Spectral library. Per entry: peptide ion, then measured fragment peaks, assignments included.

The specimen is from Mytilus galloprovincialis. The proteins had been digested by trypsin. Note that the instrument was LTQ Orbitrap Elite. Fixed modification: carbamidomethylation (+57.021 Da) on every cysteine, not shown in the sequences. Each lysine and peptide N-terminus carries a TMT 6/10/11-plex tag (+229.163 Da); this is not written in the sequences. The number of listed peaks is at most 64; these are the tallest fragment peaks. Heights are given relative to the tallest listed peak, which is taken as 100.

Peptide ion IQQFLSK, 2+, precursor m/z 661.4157
```text
101.071:3% imm Q
110.072:9%
120.081:6% imm F
132.142:2%
136.076:4%
173.150:3%
183.150:3%
186.154:3%
188.160:4%
230.171:69% intact tag
240.098:4%
248.181:11%
251.248:100%
253.242:88%
253.255:8%
255.250:6%
255.262:83%
257.125:3%
257.255:64%
259.263:5%
259.275:42%
261.269:82%
315.260:20% a1
342.272:3%
343.255:19% b1
349.305:2%
376.276:14% y1
387.168:2%
404.192:2% internal-QQF
443.321:3% a2
463.309:19% y2
471.314:19% b2
571.376:7% a3
576.393:15% y3
587.431:5%
591.339:2%
599.372:13% b3
718.450:6% a4
723.461:16% y4
746.442:17% b4
762.477:2%
804.823:2%
808.443:2%
832.531:3%
834.492:3% y5-NH3
851.522:10% y5
859.527:10% b5
871.212:2%
911.609:4%
919.741:2%
946.564:5% b6
961.572:4% y6-H2O
962.555:6% y6-NH3
964.572:6%
972.618:3%
979.579:14% y6
1068.547:3%
1071.122:2%
1092.672:8%
1163.698:21%
1165.703:34%
1167.706:27%
1197.341:2%
1321.816:5%
```
ID confidence: 0.98

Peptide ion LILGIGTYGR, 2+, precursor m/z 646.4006
```text
110.071:6%
112.087:4% imm R-NH3
120.081:10%
136.076:22% imm Y
143.118:4%
158.092:10% y1-NH3
173.150:3%
175.119:16% y1
188.160:5%
215.114:8% y2-NH3
230.170:64% intact tag
232.141:4% y2
237.125:3%
248.181:7%
251.247:63%
253.242:57%
255.249:4%
257.255:74%
261.269:52%
265.118:3%
284.197:4% internal-ILG
315.259:21% a1
343.254:35% b1
349.305:4%
376.276:4%
378.178:9% y3-NH3
395.204:3% y3
428.345:4% a2
456.339:22% b2
477.324:3%
485.330:3%
536.246:3% y5-NH3
553.271:5% y5
569.423:14% b3
626.444:37% b4
640.389:7%
711.534:4% a5
715.487:4%
723.378:21% y7
739.528:9% b5
752.417:4%
796.550:21% b6
800.576:4%
836.463:38% y8
869.606:3% a7
879.583:5% b7-H2O
897.597:6% b7
900.536:3%
949.546:33% y9
1062.632:19%
1088.131:3%
1090.641:3%
1092.401:3%
1093.658:8%
1110.672:3%
1116.656:4%
1117.649:10%
1120.646:4%
1133.673:19%
1134.668:100%
1136.672:49%
1226.918:3%
1238.937:3%
1291.799:10% prec
```
ID confidence: 0.99

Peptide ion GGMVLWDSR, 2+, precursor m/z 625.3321
```text
110.071:9%
112.087:3% imm R-NH3
115.087:3%
116.071:6%
120.081:4%
132.081:2%
132.142:3%
136.075:4%
141.103:3%
158.092:11% y1-NH3
175.119:21% y1
186.153:3%
188.159:6%
211.120:3%
227.114:2%
230.170:44% intact tag
232.140:2%
239.114:5%
244.141:3% y2-H2O
245.124:10% y2-NH3
248.181:6%
251.248:86%
253.241:71%
255.249:6%
257.255:78%
259.115:4%
259.122:8%
261.268:95%
262.151:100% y2
285.088:2%
287.192:3% b1
300.171:2%
316.219:3% a2
317.175:28%
344.214:8% b2
360.153:2% y3-NH3
376.276:10%
377.178:4% y3
447.258:15% a3
475.253:32% b3
546.232:4% y4-NH3
546.327:17% a4
563.258:3% y4
574.322:44% b4
659.412:5% a5
676.344:3% y5
687.406:35% b5
775.409:3% y6
818.503:2%
845.490:2% a6
859.455:3%
873.491:2% b6
916.518:2%
987.514:2%
988.510:26% b7
1020.493:7%
1061.560:3%
1074.510:6%
1090.525:3%
1091.528:18%
1092.529:56%
1094.535:11%
1095.533:25%
1249.652:5% prec
```
ID confidence: 0.99